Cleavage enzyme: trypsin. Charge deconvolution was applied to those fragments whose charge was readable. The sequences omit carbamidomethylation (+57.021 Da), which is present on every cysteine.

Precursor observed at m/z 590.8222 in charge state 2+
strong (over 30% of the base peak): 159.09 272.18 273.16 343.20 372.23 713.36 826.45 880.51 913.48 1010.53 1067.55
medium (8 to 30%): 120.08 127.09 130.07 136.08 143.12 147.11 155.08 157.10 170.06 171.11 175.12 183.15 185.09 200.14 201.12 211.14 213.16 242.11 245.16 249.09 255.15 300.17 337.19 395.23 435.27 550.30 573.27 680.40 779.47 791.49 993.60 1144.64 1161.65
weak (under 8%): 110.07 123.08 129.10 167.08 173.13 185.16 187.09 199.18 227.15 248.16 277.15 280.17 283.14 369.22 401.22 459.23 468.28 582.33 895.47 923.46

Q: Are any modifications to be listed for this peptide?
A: The answer is no.

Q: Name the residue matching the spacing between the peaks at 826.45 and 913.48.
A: The difference is 87.03, which corresponds to serine (S), residue mass 87.03.

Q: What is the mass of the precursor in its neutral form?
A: 1179.630 Da, from (m/z − 1.00728) × 2.

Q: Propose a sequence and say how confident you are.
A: {"LGPSLYDFLR": 0.99}

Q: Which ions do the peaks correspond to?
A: 120.08 -> imm. F; 136.08 -> imm. Y; 143.12 -> a2+; 171.11 -> b2+; 175.12 -> y1+; 242.11 -> internal GPS; 337.19 -> b4-H2O+; 435.27 -> y3+; 468.28 -> b5+; 550.30 -> y4+; 713.36 -> y5+; 826.45 -> y6+; 895.47 -> y7-H2O+; 913.48 -> y7+; 1010.53 -> y8+; 1067.55 -> y9+

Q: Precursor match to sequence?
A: The calculated value is m/z 590.8217, and the resulting error is +0.9 ppm.